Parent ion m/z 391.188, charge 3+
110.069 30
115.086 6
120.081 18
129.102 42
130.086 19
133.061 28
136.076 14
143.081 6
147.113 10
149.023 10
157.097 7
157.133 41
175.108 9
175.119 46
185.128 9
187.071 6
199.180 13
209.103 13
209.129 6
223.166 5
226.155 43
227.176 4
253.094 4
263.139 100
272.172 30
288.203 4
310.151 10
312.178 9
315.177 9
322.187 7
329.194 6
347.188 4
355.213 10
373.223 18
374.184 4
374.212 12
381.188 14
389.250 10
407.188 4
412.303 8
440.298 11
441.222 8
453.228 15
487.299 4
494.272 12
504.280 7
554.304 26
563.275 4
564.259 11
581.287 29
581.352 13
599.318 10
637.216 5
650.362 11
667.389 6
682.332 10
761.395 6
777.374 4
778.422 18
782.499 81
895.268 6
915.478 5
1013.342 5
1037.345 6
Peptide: AWHDASDTIR (0.90)
Chemical formula: C50H74N16O17
Theoretical neutral mass: 1170.5418 Da
Matched intensity: 7%
Backbone bonds with an ion: 5 of 9
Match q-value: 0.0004
Measured neutral mass: 1170.542 Da
Residues the ladder does not order: A1-H3, D4-S6
Fragment matches: [(175.12, "y1"), (288.20, "y2"), (389.25, "y3"), (504.28, "y4"), (777.37, "y7")]

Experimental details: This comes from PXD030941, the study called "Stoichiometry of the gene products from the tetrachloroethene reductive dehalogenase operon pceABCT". Digest: trypsin. MS instrument: Orbitrap Exploris 480.